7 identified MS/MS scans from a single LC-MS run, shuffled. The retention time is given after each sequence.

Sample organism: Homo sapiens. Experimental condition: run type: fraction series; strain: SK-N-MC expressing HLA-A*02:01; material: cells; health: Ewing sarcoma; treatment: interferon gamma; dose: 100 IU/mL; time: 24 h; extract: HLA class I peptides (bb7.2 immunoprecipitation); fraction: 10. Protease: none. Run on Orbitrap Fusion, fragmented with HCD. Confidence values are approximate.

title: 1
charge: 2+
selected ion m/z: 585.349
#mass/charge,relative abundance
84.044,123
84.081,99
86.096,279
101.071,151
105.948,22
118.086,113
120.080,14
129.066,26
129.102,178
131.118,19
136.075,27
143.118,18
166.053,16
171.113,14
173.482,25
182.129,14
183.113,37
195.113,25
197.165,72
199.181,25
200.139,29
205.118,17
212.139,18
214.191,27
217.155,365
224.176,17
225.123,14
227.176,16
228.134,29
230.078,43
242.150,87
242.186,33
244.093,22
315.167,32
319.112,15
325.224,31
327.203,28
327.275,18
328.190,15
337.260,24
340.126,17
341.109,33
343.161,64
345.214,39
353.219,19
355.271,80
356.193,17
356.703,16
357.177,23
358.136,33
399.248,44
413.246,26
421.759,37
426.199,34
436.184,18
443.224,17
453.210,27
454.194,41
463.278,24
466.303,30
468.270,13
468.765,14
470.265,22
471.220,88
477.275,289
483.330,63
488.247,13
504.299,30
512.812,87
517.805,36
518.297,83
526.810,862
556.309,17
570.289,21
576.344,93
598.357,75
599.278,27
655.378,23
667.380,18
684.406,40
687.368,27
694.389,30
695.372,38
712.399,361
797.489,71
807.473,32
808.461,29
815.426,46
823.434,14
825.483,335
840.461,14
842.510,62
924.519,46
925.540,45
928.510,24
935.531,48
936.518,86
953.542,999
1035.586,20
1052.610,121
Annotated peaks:
  118.086 y1 +V
  217.155 y2 +V
  345.214 y3 +Q
  687.368 y7
  815.426 y8 +Q
  928.510 y9 +L
  242.186 b2 +KI
  355.271 b3 +L
  483.330 b4 +Q
  598.357 b5 +D
  655.378 b6 +G
  328.190 b6 2+
  712.399 b7 +G
  356.703 b7 2+
  825.483 b8 +L
  413.246 b8 2+
  953.542 b9 +Q
  477.275 b9 2+
  1052.610 b10 +V
  526.810 b10 2+
  327.203 y3-H2O
  224.176 b2-H2O
  337.260 b3-H2O
  466.303 b4-NH3
  694.389 b7-H2O
  695.372 b7-NH3
  807.473 b8-H2O
  808.461 b8-NH3
  935.531 b9-H2O
  936.518 b9-NH3
  468.270 b9-H2O 2+
  468.765 b9-NH3 2+
  1035.586 b10-NH3
  517.805 b10-H2O 2+
  518.297 b10-NH3 2+
  214.191 a2
  327.275 a3
  684.406 a7
  797.489 a8
  576.344 prec-H2O 2+
  143.118 int(GL-CO)
  171.113 int(GL)
  199.181 int(IL-CO)
  200.139 int(QV-CO)
  227.176 int(IL)
  228.134 int(QV)
  230.078 int(DGG)
  242.150 int(LQ)
  244.093 int(QD)
  343.161 int(DGGL)
  356.193 int(GGLQ)
  357.177 int(LQD)
  358.136 int(QDGG)
  84.044 immonium Q-NH3
  84.081 immonium K-NH3
  86.096 immonium L/I
  101.071 immonium Q
Potential peptides:
- KILQDGGLQVV (confidence 99%)
Recorded at 63.4 min

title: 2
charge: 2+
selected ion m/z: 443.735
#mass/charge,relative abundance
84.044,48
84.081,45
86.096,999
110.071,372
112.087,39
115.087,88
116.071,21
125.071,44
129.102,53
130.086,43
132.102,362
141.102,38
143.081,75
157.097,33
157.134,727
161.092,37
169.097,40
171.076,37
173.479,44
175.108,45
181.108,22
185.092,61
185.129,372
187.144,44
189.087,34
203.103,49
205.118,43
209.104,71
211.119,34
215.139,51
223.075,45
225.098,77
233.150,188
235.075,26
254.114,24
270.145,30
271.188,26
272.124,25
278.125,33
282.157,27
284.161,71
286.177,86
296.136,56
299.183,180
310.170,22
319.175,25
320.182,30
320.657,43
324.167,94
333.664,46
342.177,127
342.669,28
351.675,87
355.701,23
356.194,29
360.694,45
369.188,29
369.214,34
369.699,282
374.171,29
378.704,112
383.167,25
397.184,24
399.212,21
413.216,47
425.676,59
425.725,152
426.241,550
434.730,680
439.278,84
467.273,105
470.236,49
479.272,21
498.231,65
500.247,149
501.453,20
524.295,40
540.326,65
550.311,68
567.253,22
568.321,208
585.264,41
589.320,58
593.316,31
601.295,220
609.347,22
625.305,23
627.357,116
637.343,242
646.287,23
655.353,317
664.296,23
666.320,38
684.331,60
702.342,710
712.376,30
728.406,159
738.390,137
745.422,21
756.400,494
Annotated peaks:
  205.118 y2 +SV
  342.177 y3 +H
  413.216 y4 +A
  500.247 y5 +S
  601.295 y6 +T
  702.342 y7 +T
  351.675 y7 2+
  185.129 b2 +AL
  286.177 b3 +T
  324.167 y3-H2O
  684.331 y7-H2O
  342.669 y7-H2O 2+
  399.212 y8-H2O 2+
  369.214 b4-H2O
  157.134 a2
  434.730 prec-H2O 2+
  161.092 int(TS-CO)
  171.076 int(TS-H2O)
  175.108 int(TT-CO)
  181.108 int(AH-CO)
  185.092 int(TT-H2O)
  187.144 int(LT-CO)
  189.087 int(TS)
  203.103 int(TT)
  209.104 int(AH)
  215.139 int(LT)
  225.098 int(HS)
  278.125 int(SAH-H2O)
  296.136 int(SAH)
  383.167 int(SAHS)
  397.184 int(TSAH)
  86.096 immonium L/I
  110.071 immonium H
Potential peptides:
- ALTTSAHSV (confidence 99%)
Likely also present: AARPATSTL, 2+, precursor 444.25. Ions: y1 132.102, b2 143.081, y2 233.150, b3 299.183, y3 320.182, b5 467.273, b6 568.321, y6 589.320, b7 655.353, y7 745.422, b8 756.400
Recorded at 27.1 min

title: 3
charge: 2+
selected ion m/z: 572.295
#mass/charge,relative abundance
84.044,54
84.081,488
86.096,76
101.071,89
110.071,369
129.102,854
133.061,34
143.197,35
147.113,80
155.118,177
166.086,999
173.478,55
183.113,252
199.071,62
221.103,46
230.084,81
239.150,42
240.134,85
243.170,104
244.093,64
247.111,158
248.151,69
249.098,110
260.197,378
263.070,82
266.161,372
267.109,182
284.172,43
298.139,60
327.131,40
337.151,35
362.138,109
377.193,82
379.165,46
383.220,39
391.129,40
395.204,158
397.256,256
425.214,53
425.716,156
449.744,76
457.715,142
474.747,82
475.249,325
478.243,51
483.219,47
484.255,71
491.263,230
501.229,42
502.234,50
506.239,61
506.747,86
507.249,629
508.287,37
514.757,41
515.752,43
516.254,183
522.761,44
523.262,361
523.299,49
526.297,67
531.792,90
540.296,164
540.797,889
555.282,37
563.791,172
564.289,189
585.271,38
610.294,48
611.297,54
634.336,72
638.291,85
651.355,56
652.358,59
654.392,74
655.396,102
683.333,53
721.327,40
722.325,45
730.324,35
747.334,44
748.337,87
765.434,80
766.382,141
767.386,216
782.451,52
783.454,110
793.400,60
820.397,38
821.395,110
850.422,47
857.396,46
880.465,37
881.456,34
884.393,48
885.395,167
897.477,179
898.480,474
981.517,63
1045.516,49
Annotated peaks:
  260.197 y2 +KL
  397.256 y3 +H
  526.297 y4 +E
  654.392 y5 +K
  782.451 y6 +Q
  897.477 y7 +D
  522.761 y8 2+ +M[Oxidation]
  247.111 b2 +VM[Oxidation]
  362.138 b3 +D
  747.334 b6 +QKE
  884.393 b7 +H
  506.747 b8 2+ +K
  243.170 y2-NH3
  508.287 y4-H2O
  383.220 y6-NH3 2+
  183.113 b2-CH4SO
  298.139 b3-CH4SO
  683.333 b6-CH4SO
  820.397 b7-CH4SO
  540.296 prec-CH4SO 2+
  84.044 immonium E-H2O
  84.081 immonium K-NH3
  86.096 immonium L/I
  101.071 immonium Q
  110.071 immonium H
Potential peptides:
- VM[Oxidation]DQKEHKL (confidence 99%)
Recorded at 18.9 min

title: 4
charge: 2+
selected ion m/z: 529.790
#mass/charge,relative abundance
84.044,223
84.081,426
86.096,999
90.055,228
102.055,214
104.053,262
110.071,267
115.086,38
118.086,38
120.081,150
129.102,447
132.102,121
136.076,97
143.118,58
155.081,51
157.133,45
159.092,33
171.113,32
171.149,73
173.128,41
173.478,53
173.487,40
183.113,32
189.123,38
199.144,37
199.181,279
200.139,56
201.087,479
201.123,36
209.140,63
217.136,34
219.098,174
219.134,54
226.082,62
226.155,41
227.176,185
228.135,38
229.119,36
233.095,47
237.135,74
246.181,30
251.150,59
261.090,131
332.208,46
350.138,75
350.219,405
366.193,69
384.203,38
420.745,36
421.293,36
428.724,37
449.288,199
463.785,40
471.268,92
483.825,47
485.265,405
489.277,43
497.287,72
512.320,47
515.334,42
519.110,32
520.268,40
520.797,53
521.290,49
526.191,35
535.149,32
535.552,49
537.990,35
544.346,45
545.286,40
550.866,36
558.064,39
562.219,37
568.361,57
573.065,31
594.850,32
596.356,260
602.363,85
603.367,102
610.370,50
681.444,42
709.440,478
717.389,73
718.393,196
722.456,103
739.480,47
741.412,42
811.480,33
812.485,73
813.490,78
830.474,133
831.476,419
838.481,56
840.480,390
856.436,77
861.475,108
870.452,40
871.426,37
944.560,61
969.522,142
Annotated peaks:
  90.055 y1 +A
  219.098 y2 +E
  350.138 y3 +M
  350.219 b3 +VLH
  449.288 b4 +V
  596.356 b5 +F
  709.440 b6 +I
  840.480 b7 +M
  420.745 b7 2+
  969.522 b8 +E
  485.265 b8 2+
  201.087 y2-H2O
  332.208 b3-H2O
  421.293 a4
  568.361 a5
  681.444 a6
  812.485 a7
  209.140 int(HV-CO)
  233.095 int(ME-CO)
  237.135 int(HV)
  251.150 int(LH)
  261.090 int(ME)
  384.203 int(HVF)
  497.287 int(LHVF)
  84.044 immonium E-H2O
  86.096 immonium L/I
  102.055 immonium E
  104.053 immonium M
  110.071 immonium H
  120.081 immonium F
Potential peptides:
- VLHVFIMEA (confidence 99%)
Likely also present: LLLDSNIRL, 2+, precursor 528.82. Ions: y1 132.102, b2 227.176, y4 515.334, y5 602.363, y6 717.389, y7 830.474
Recorded at 79.5 min

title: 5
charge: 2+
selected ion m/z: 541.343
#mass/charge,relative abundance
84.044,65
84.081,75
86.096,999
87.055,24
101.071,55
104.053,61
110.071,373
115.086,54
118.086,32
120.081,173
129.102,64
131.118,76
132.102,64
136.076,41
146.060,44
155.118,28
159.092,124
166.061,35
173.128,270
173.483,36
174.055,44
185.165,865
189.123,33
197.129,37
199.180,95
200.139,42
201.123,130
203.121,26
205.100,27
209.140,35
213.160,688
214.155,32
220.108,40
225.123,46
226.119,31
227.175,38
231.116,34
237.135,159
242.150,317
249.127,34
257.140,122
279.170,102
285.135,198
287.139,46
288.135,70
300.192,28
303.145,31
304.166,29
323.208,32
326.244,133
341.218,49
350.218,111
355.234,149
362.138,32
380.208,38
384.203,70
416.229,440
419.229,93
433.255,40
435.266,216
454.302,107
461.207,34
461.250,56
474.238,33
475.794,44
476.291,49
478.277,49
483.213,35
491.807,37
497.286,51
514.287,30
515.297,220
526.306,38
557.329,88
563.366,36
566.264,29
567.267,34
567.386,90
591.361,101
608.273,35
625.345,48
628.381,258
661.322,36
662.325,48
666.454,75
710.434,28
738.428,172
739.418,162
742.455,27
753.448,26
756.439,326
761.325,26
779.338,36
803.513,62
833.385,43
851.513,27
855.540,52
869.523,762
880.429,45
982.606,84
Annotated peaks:
  132.102 y1 +L
  279.170 y2 +F
  416.229 y3 +H
  515.297 y4 +V
  628.381 y5 +I
  756.439 y6 +Q
  869.523 y7 +L
  435.266 y7 2+
  982.606 y8 +L
  491.807 y8 2+
  213.160 b2 +VL
  326.244 b3 +L
  454.302 b4 +Q
  567.386 b5 +I
  666.454 b6 +V
  803.513 b7 +H
  475.794 b8 2+ +F
  497.286 y4-H2O
  739.418 y6-NH3
  185.165 a2
  199.180 int(LL-CO)
  209.140 int(VH-CO)
  214.155 int(LQ-CO)
  227.175 int(LL)
  237.135 int(VH)
  242.150 int(LQ)
  257.140 int(HF-CO)
  285.135 int(HF)
  341.218 int(QIV)
  350.218 int(IVH)
  355.234 int(LLQ)
  384.203 int(VHF)
  478.277 int(QIVH)
  84.044 immonium Q-NH3
  86.096 immonium L/I
  101.071 immonium Q
  110.071 immonium H
  120.081 immonium F
  476.291 b8 2+ iso1
Potential peptides:
- VLLQIVHFL (confidence 99%)
Likely also present: TMIDFPQMV, 2+, precursor 541.26. Ions: y1 118.086, y2 249.127, b4 461.207, y4 474.238, b5 608.273, b7 833.385
Recorded at 99.6 min

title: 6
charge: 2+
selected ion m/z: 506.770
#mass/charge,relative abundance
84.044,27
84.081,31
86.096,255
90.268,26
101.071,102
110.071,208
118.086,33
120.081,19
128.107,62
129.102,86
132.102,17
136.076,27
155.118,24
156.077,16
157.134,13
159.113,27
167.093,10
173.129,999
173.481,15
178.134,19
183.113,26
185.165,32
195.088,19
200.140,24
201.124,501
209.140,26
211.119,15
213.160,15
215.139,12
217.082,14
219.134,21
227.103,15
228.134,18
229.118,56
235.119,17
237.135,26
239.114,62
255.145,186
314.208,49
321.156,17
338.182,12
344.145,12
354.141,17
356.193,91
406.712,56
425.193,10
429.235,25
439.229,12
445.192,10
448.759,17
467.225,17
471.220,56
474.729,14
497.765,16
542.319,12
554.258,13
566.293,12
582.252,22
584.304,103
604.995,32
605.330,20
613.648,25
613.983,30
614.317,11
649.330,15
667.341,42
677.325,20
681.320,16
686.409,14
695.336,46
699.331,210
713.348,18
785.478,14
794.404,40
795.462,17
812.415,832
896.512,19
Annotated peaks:
  118.086 y1 +V
  255.145 y2 +H
  356.193 y3 +T
  471.220 y4 +D
  584.304 y5 +L
  699.331 y6 +D
  812.415 y7 +L
  406.712 y7 2+
  201.124 b2 +TV
  314.208 b3 +L
  429.235 b4 +D
  542.319 b5 +L
  237.135 y2-H2O
  338.182 y3-H2O
  566.293 y5-H2O
  681.320 y6-H2O
  794.404 y7-H2O
  183.113 b2-H2O
  439.229 b8-H2O 2+
  173.129 a2
  497.765 prec-H2O 2+
  185.165 int(VL-CO)
  211.119 int(TH-CO)
  213.160 int(VL)
  217.082 int(DT)
  229.118 int(LD)
  239.114 int(TH)
  344.145 int(DLD)
  354.141 int(DTH)
  445.192 int(DLDT)
  467.225 int(LDTH)
  86.096 immonium L/I
  110.071 immonium H
Potential peptides:
- TVLDLDTHV (confidence 99%)
Recorded at 63.2 min

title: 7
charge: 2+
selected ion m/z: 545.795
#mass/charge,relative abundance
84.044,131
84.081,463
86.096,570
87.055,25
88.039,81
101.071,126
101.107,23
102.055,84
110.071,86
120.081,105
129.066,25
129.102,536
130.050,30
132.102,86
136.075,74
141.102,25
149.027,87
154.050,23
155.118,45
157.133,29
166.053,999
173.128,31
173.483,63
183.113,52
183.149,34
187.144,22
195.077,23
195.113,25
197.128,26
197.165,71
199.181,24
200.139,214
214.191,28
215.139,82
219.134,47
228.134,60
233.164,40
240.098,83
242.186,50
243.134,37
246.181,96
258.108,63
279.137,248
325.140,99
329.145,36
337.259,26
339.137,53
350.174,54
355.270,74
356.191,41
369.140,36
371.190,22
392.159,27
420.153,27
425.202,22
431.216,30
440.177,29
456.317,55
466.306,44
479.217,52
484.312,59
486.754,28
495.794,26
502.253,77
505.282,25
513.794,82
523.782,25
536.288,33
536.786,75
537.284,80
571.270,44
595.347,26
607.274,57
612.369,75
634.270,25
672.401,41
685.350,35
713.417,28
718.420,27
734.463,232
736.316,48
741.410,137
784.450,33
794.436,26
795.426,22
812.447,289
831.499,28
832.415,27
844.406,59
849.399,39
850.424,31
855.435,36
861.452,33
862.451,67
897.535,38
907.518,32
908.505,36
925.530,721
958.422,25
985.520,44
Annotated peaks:
  166.053 y1 +M[Oxidation]
  279.137 y2 +L
  350.174 y3 +A
  479.217 y4 +E
  607.274 y5 +Q
  736.316 y6 +E
  849.399 y7 +L
  242.186 b2 +KL
  355.270 b3 +L
  484.312 b4 +E
  612.369 b5 +Q
  741.410 b6 +E
  812.447 b7 +A
  925.530 b8 +L
  215.139 y2-CH4SO
  337.259 b3-H2O
  466.306 b4-H2O
  595.347 b5-NH3
  794.436 b7-H2O
  795.426 b7-NH3
  907.518 b8-H2O
  908.505 b8-NH3
  101.107 a1
  214.191 a2
  456.317 a4
  713.417 a6
  784.450 a7
  897.535 a8
  513.794 prec-CH4SO 2+
  536.786 prec-H2O 2+
  537.284 prec-NH3 2+
  240.098 int(EQ-H2O)
  243.134 int(LE)
  258.108 int(EQ)
  329.145 int(QEA)
  371.190 int(LEQ)
  84.044 immonium E-H2O
  84.081 immonium K-NH3
  86.096 immonium L/I
  101.071 immonium Q
  102.055 immonium E
Potential peptides:
- KLLEQEALM[Oxidation] (confidence 99%)
Recorded at 47.3 min